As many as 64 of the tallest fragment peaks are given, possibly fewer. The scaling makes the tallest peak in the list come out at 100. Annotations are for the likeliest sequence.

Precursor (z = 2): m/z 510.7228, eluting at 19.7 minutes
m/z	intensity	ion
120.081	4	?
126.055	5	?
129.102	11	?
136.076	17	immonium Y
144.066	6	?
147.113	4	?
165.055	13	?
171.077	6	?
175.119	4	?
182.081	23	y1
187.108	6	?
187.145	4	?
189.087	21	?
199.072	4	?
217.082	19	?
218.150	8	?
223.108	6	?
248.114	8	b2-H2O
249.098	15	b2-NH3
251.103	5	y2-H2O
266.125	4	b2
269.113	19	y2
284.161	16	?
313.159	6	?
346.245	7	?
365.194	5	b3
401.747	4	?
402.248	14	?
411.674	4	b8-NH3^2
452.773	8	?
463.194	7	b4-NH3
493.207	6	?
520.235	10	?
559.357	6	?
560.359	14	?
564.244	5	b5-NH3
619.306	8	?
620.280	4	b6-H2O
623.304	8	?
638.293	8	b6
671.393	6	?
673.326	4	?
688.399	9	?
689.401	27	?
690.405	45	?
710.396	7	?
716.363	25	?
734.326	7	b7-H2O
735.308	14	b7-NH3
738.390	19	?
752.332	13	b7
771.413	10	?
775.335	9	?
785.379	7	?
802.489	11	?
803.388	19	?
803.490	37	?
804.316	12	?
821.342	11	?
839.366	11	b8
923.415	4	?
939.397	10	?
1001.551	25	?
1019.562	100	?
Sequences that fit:
1) QHVDTGNSY (confidence 99%)
Molecular formula: C42H61N13O17
Theoretical neutral mass: 1019.4308 Da
Explained intensity: 21%
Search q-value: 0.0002
Protein match: Glucose-induced degradation protein 4 homolog (GID4, Q8IVV7)
Protein's organism: Homo sapiens
Observed mass: 1019.431 Da
Order taken from the database: Q1-H2, D4-G6

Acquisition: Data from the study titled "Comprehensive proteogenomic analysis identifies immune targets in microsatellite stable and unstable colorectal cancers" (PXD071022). The analysed material came from Homo sapiens. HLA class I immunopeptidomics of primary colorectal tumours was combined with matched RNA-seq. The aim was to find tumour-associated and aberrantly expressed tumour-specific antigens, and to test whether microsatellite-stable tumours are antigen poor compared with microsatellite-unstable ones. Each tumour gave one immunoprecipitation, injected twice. The sample: material: primary tumor tissue (colon); clinical group: colorectal adenocarcinoma; extract: HLA class I peptides (W6/32 immunoprecipitation). The workflow contained no protease digestion step. For these measurements the instrument was Orbitrap Ascend.